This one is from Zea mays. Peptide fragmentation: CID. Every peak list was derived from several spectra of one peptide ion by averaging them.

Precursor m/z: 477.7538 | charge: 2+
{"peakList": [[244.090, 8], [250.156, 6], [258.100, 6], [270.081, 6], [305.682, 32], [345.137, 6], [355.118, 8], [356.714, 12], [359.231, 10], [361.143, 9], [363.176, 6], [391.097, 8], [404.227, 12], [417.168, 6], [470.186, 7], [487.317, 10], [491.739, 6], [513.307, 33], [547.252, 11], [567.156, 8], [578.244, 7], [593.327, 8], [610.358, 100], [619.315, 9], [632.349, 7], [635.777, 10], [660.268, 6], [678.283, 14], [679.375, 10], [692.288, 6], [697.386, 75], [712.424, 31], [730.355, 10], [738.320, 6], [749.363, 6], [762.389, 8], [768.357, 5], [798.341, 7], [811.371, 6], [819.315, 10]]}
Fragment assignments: 359.23 is y_3 +IAR, 513.31 is y_5 +GP, 610.36 is y_6 +P, 305.68 is y_6^2, 697.39 is y_7 +S, 258.10 is b_2 +EQ, 345.14 is b_3 +S, 593.33 is y_6-NH3, 679.38 is y_7-H2O, 404.23 is y_8-H2O^2, 578.24 is b_6-H2O
Best match: EQSPGPIAR (very strong)
PTMs: none | Formula: C40H67N13O14 | Theoretical neutral mass: 953.4930 Da | Residues whose order the peaks leave open: E1-Q2, G5-P6, I7-R9